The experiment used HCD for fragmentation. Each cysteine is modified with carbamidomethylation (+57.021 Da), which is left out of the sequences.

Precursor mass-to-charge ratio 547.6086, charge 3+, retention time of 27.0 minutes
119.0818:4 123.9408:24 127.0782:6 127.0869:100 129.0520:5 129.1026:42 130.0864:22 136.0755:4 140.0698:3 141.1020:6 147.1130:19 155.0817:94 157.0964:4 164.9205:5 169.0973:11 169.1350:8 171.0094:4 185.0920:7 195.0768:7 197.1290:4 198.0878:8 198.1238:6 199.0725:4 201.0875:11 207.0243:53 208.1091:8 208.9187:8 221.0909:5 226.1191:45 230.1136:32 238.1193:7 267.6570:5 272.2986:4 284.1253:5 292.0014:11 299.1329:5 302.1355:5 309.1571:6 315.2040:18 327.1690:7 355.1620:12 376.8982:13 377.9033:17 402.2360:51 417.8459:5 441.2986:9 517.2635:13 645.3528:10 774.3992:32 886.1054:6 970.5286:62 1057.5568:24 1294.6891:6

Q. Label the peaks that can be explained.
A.
y1 +K 147.1130
y3 +PA 315.2040
y4 +S 402.2360
y5 +D 517.2635
y6 +K 645.3528
y7 +E 774.3992
y9 +PV 970.5286
y10 +S 1057.5568
b2 +GP 155.0817
b3 +A 226.1191
b4 +E 355.1620
y1-H2O 129.1026
y1-NH3 130.0864
b3-H2O 208.1091
a2 127.0869
a3 198.1238
a4 327.1690
int PA-CO 141.1020
int SP-CO 157.0964
int PA 169.0973
int PV-CO 169.1350
int SP 185.0920
int PV 197.1290
int AE 201.0875
int TQ 230.1136
int AET-H2O 284.1253
int AET 302.1355

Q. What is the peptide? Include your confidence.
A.
  GPAETQSPVEKDSPAK - firm

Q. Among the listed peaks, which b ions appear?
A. b2, b3 and b4.

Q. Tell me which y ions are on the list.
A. y1, y3, y4, y5, y6, y7, y9 and y10.

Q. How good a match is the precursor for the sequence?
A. The error is -0.8 ppm relative to the theoretical m/z of 547.6091.